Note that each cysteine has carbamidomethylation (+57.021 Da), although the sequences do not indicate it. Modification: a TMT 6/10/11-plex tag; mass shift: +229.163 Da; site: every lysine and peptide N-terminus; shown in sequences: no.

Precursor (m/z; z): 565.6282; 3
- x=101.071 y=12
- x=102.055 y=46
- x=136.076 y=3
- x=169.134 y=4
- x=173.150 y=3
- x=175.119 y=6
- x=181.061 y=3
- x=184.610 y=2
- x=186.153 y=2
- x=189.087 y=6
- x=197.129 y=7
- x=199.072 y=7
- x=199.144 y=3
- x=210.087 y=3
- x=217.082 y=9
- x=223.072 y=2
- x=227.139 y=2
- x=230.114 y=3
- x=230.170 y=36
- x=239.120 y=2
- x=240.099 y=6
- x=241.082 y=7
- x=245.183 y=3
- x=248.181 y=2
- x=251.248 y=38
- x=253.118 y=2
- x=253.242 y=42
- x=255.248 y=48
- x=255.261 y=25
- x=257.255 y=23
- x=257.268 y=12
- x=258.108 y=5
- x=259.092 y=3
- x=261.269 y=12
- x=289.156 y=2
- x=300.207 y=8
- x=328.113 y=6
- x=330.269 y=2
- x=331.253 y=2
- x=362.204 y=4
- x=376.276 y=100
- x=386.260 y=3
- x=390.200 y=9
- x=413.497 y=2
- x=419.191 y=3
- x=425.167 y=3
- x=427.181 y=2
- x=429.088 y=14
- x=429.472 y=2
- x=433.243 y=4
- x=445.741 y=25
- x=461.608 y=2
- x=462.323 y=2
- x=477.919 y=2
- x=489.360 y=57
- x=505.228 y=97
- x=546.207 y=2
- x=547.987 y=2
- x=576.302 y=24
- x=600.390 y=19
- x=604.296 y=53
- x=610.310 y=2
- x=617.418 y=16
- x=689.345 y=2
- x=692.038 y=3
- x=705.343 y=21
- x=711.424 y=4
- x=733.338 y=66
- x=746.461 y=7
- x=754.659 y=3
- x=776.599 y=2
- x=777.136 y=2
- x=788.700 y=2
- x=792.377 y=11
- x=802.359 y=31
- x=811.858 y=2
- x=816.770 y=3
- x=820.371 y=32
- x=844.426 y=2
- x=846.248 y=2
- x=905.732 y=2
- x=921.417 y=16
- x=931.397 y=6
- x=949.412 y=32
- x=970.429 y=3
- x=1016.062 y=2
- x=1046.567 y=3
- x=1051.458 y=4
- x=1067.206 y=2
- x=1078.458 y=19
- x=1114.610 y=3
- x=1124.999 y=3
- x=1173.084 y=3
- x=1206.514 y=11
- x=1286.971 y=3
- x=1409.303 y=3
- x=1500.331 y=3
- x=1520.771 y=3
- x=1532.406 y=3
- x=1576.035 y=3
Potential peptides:
- CDVESEEQIK | 0.99
Backbone bonds with an ion: 9 of 9
From protein: 15-hydroxyprostaglandin dehydrogenase [NAD(+)] (A0A3Q2EKM4)
Position in protein: 63-72
Protein's organism: Cyprinodon variegatus
Observed mass: 1693.863 Da
Stretches of unproven order: none
Ion assignments: 376.276 y1; 505.228 b2; 733.338 b4; 489.360 y2; 604.296 b3; 102.055 imm(E); 230.170 tag ion; 949.412 b6; 820.371 b5; 802.359 b5-H2O; 576.302 a3; 705.343 a4; 600.390 y3-NH3; 1078.458 b7; 617.418 y3; 921.417 a6; 101.071 imm(Q); 792.377 a5; 1206.514 b8; 390.200 b1; 217.082 ES internal; 746.461 y4; 199.072 ES-H2O internal; 241.082 EE-H2O internal; 189.087 ES-CO internal; 931.397 b6-H2O; 240.099 EQ-H2O internal; 258.108 EQ internal; 362.204 a1; 245.183 y2^2; 259.092 EE internal; 230.114 EQ-CO internal

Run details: Sample species: Cyprinodon variegatus. Digestion was done with trypsin. Note that the instrument was LTQ Orbitrap Elite.